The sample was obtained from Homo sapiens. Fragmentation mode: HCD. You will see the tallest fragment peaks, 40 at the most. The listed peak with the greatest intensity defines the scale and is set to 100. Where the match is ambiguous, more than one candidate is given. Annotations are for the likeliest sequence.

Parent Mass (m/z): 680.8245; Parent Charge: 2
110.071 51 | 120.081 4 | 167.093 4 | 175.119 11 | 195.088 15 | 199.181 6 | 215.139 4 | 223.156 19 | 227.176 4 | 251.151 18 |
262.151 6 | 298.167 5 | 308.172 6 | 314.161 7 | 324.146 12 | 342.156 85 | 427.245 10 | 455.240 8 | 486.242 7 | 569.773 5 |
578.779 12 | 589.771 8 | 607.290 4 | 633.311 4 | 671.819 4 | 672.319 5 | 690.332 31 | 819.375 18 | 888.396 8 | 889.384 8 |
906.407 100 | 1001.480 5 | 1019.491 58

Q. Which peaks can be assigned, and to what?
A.
mz,ion
175.119,y_1+ +R
262.151,y_2+ +S
486.242,y_4+ +SH
633.311,y_5+ +F
690.332,y_6+ +G
819.375,y_7+ +E
906.407,y_8+ +S
1019.491,y_9+ +L
578.779,y_10++ +H
607.290,y_11++ +G
342.156,b_3+ +FGH
455.240,b_4+ +L
888.396,y_8-H2O+
889.384,y_8-NH3+
1001.480,y_9-H2O+
569.773,y_10-H2O++
324.146,b_3-H2O+
314.161,a_3+
427.245,a_4+
671.819,parent-H2O++
167.093,int(GH-CO)
195.088,int(GH)
223.156,int(HL-CO)
251.151,int(HL)
308.172,int(GHL)
110.071,imm(H)
120.081,imm(F)
672.319,parent-H2O++ isotope

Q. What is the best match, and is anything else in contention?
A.
* FGHLSEGFSHSR | 0.99